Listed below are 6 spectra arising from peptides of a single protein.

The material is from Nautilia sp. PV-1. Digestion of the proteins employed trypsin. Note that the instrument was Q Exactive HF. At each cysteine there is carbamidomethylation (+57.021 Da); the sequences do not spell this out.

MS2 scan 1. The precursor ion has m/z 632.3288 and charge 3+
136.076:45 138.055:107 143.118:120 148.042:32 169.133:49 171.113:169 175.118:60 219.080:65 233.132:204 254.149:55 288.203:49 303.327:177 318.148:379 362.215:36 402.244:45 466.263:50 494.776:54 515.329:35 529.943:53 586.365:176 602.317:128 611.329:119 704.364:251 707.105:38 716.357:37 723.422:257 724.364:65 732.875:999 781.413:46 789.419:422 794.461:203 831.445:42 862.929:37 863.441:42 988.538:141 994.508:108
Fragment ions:
y1	175.118
y2	288.203
y3	402.244
y4	515.329
y5	586.365
y6	723.422
y6^2+	362.215
y7	794.461
y8^2+	466.263
y9	988.538
y9^2+	494.776
y11^2+	602.317
y13^2+	704.364
y14^2+	732.875
y15^2+	789.419
y16^2+	862.929
b2	171.113
b3	318.148
y14-NH3^2+	724.364
b3-CH4SO	254.149
a2	143.118
int(AM(ox))	219.080
Best hit: VAM(ox)IGFGSQGHAHALNLR, almost certain, 99%

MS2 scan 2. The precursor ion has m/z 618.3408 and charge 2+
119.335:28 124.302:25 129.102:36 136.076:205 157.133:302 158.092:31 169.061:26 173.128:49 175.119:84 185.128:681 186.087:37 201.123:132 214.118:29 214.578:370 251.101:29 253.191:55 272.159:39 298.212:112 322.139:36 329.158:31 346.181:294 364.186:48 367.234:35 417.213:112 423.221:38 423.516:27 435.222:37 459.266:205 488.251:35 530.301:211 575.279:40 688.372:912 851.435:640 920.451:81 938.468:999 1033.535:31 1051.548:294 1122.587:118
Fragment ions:
y1	175.119
y4	346.181
y5	459.266
y6	530.301
y8	688.372
y9	851.435
y10	938.468
y11	1051.548
y12	1122.587
b2	185.128
b3	298.212
y1-NH3	158.092
y4-NH3	329.158
y9-H2O^2+	417.213
y10-H2O	920.451
y11-H2O	1033.535
b4-H2O	367.234
a2	157.133
int(LS-CO)	173.128
int(LS)	201.123
int(SY)	251.101
int(ALS)	272.159
int(SYA)	322.139
int(LSY)	364.186
int(ALSY)	435.222
imm Y	136.076
Best hit: LALSYASAIGGGR, almost certain, 99%

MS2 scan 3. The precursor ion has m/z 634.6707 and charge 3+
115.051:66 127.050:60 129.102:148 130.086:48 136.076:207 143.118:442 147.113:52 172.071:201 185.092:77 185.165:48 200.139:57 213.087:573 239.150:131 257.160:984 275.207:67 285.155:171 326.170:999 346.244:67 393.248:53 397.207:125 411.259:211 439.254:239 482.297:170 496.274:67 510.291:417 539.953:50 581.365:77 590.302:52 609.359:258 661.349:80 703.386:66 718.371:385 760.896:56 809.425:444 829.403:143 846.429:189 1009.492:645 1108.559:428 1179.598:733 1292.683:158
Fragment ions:
y1	147.113
y2	275.207
y3	346.244
y6	661.349
y7	718.371
y8	846.429
y9	1009.492
y10	1108.559
y11	1179.598
y11^2+	590.302
y12	1292.683
y13^2+	703.386
y14^2+	760.896
y15^2+	809.425
b2	115.051
b3	172.071
b4	285.155
y1-H2O	129.102
y1-NH3	130.086
y8-NH3	829.403
a4	257.160
int(PD-CO)	185.092
int(AK)	200.139
int(PD)	213.087
int(IPD)	326.170
int(IPDL)	439.254
int(PDLIA)	510.291
int(PDLIAV)	609.359
imm Y	136.076
Best hit: GGGIPDLIAVYQGGEEAKK, almost certain, 99%

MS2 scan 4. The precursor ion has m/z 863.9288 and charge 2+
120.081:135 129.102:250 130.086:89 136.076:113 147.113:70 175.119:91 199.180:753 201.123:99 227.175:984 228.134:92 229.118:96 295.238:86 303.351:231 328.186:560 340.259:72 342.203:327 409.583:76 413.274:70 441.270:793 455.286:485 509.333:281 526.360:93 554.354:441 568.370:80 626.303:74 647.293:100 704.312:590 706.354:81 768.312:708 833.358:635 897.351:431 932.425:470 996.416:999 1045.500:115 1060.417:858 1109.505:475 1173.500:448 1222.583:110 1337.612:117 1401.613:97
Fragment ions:
y1	175.119
y7	768.312
y8	897.351
y9	1060.417
y10	1173.500
y12	1401.613
b2	227.175
b4	441.270
b5	554.354
y6-CH4SO	647.293
y7-CH4SO	704.312
y8-CH4SO	833.358
y9-CH4SO	996.416
y10-CH4SO	1109.505
y11-CH4SO	1222.583
y12-CH4SO	1337.612
a2	199.180
a4	413.274
a5	526.360
int(DL-CO)	201.123
int(DL)	229.118
int(IVD)	328.186
int(DLL)	342.203
imm Y	136.076
Best hit: LIVDLLYEGGM(ox)ANM(ox)R, almost certain, 99%

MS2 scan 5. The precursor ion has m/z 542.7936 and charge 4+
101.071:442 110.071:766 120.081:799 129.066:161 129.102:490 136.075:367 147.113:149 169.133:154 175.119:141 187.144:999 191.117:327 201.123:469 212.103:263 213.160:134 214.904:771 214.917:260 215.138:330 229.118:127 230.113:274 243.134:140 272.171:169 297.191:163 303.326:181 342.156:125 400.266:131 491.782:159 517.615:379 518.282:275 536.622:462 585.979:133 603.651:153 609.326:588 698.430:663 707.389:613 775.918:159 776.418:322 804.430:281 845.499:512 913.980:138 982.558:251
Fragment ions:
y1	175.119
y2	272.171
y3	400.266
y6	698.430
y7	845.499
y8	982.558
y8^2+	491.782
y12^2+	707.389
y13^2+	775.918
y13^3+	517.615
y14^2+	804.430
y14^3+	536.622
y16^3+	609.326
b2	129.066
b3	230.113
b3-H2O	212.103
a2	101.071
int(TI-CO)	187.144
int(TI)	215.138
int(FGH)	342.156
imm H	110.071
imm F	120.081
Best hit: GATIAFGHGFNIHFGQIKPR, almost certain, 99%

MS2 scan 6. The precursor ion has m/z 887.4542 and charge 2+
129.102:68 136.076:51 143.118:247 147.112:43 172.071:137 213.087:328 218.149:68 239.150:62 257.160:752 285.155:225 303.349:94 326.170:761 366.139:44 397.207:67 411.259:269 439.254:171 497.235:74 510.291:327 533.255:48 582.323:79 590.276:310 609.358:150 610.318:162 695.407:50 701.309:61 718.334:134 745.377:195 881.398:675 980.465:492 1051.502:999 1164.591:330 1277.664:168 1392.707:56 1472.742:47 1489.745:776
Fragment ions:
y1	147.112
y2	218.149
y5	533.255
y6	590.276
y7	718.334
y8	881.398
y9	980.465
y10	1051.502
y11	1164.591
y12	1277.664
y13	1392.707
y14	1489.745
y14^2+	745.377
b3	172.071
b4	285.155
b6	497.235
b7	610.318
y1-H2O	129.102
y7-NH3	701.309
a4	257.160
a7	582.323
int(PD)	213.087
int(IPD)	326.170
int(IPDL)	439.254
int(PDLIA)	510.291
int(PDLIAV)	609.358
imm Y	136.076
Best hit: GGGIPDLIAVYQGGEEAK, almost certain, 99%

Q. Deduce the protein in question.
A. Ketol-acid reductoisomerase (NADP(+)) (ilvC, B9LA88, Nautilia profundicola).

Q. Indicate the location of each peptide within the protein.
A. VAMIGFGSQGHAHALNLR (21-38), GATIAFGHGFNIHFGQIKPR (102-121), GGGIPDLIAVYQGGEEAK (145-162), GGGIPDLIAVYQGGEEAKK (145-163), LALSYASAIGGGR (164-176), LIVDLLYEGGMANMR (234-248).

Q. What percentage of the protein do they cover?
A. 25% of the sequence (85 out of 339 residues).